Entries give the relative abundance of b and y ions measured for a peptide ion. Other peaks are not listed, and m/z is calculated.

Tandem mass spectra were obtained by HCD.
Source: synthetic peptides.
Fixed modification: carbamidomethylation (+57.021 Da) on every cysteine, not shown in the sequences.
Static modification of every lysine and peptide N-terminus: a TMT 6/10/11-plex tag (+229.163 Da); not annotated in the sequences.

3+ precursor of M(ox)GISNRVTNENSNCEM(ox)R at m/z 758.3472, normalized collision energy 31
175.119|29 y1
322.154|62 y2
377.206|14 b1
452.747|19 b6^2+
502.281|5 b7^2+
547.311|14 b3
552.805|10 b8^2+
609.827|10 b9^2+
634.343|10 b4
674.348|33 b10^2+
774.885|10 b12^2+
812.303|10 y6
820.349|10 y13^2+
831.907|24 b13^2+
863.865|5 y14^2+
911.922|19 b14^2+
926.345|24 y7
948.918|38 y16^2+
976.444|100 b15^2+
1049.961|14 b16^2+
1169.431|10 y9
1270.479|10 y10
1369.547|5 y11

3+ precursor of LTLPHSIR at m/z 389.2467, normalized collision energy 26
175.119|15 y1
256.651|19 y4^2+
288.203|5 y2
305.177|67 y5^2+
343.254|10 b1
361.719|1 y6^2+
375.235|68 y3
396.252|9 b5^2+
439.768|3 b6^2+
444.302|76 b2
512.294|59 y4
557.386|100 b3
609.347|48 y5
654.439|3 b4
722.431|1 y6
823.478|3 y7

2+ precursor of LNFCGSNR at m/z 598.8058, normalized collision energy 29
175.119|100 y1
289.162|9 y2
343.254|92 b1
376.194|5 y3
433.215|16 y4
457.297|47 b2
593.246|26 y5
604.366|56 b3
740.314|23 y6
764.396|51 b4
821.418|33 b5
854.357|85 y7
908.450|37 b6
1022.493|55 b7

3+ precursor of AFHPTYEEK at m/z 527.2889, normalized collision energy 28
293.171|12 b3^2+
301.207|3 b1
341.697|2 b4^2+
376.276|22 y1
392.221|32 b5^2+
399.216|3 y4^2+
448.276|21 b2
473.753|6 b6^2+
498.266|83 y6^2+
505.318|29 y2
538.274|15 b7^2+
585.335|100 b3
602.795|6 b8^2+
634.361|38 y3
797.424|55 y4
898.472|15 y5
995.525|5 y6

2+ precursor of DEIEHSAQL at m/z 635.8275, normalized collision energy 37
260.160|9 y2
345.197|7 b1
427.216|69 b5^2+
470.732|52 b6^2+
474.240|22 b2
506.251|17 b7^2+
570.280|12 b8^2+
587.324|15 b3
716.366|100 b4
853.425|19 b5
940.457|9 b6

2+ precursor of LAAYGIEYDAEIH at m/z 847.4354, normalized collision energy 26
156.077|100 y1
269.161|31 y2
343.254|11 b1
398.203|6 y3
414.291|6 b2
469.241|11 y4
485.328|9 b3
584.267|3 y5
648.392|9 b4
705.413|9 b5
747.331|3 y6
818.497|21 b6
876.373|3 y7
947.540|21 b7
1046.479|2 y9
1110.603|6 b8
1209.542|1 y10
1225.630|14 b9
1296.667|7 b10
1351.616|3 y12
1425.710|34 b11
1538.794|21 b12

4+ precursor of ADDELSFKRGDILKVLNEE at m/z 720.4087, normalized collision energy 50
148.060|14 y1
301.207|21 b1
391.146|2 y3
416.234|49 b2
531.261|100 b3
564.970|21 b11^3+
602.665|2 b12^3+
640.359|4 b13^3+
660.304|54 b4
682.877|3 b8^2+
773.388|13 b5
846.951|10 b11^2+
860.420|8 b6
903.494|10 b12^2+
960.036|3 b13^2+
960.556|5 y6
1007.488|3 b7

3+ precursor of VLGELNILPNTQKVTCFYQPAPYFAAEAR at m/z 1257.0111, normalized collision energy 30
246.156|25 y2
329.239|75 b1
442.323|50 b2
628.387|50 b4
741.471|25 b5
855.514|50 b6
924.457|50 y8
940.074|50 b13^2+
968.598|75 b7
989.609|50 b14^2+
1081.682|100 b8
1092.547|100 y10
1220.606|25 y11
1275.214|25 b18^2+
1339.243|75 b19^2+
1344.676|75 y21^2+
1401.218|25 y22^2+

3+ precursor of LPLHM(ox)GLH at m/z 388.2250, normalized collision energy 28
156.077|100 y1
269.161|4 y2
305.642|8 y5^2+
326.182|7 y3
343.254|50 b1
345.729|21 b4^2+
410.710|3 y7^2+
419.246|6 b5^2+
440.307|8 b2
447.757|15 b6^2+
473.218|11 y4
553.391|77 b3
610.277|7 y5
690.450|5 b4